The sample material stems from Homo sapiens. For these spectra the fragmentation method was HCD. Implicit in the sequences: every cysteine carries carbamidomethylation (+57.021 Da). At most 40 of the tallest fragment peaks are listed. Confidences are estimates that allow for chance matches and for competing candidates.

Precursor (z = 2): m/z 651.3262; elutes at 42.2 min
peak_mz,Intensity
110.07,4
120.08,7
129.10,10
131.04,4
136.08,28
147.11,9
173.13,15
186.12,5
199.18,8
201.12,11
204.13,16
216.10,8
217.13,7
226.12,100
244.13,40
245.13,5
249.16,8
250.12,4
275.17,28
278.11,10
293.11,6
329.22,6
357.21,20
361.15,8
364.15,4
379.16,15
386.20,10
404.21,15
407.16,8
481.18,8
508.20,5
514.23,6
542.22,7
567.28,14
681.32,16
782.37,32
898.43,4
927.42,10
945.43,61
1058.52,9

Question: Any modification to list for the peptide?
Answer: Yes, the peptide has carbamylation on the N-terminus.

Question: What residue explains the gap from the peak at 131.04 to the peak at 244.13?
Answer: The step is 113.09; leucine or isoleucine (L/I) has residue mass 113.08 and matches it.

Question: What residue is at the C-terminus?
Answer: Lysine, K.

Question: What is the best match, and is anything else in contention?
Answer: (+43.01)-SLIYTNYEAGK, probability 99%

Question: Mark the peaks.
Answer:
147.11: y1
204.13: y2
275.17: y3
404.21: y4
567.28: y5
681.32: y6
782.37: y7
945.43: y8
1058.52: y9
131.04: b1
244.13: b2
357.21: b3
898.43: b7
129.10: y1-H2O
186.12: y2-H2O
386.20: y4-H2O
927.42: y8-H2O
226.12: b2-H2O
329.22: a3
216.10: TN internal
250.12: NY-CO internal
278.11: NY internal
293.11: YE internal
361.15: YTN-H2O internal
364.15: YEA internal
379.16: YTN internal
407.16: NYE internal
508.20: TNYE internal
542.22: YTNY internal
136.08: imm(Y)

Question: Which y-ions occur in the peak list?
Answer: y1, y2, y3, y4, y5, y6, y7, y8 and y9.

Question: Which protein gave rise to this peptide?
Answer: Glutathione S-transferase P (GSTP1, P09211), residues 106 to 116.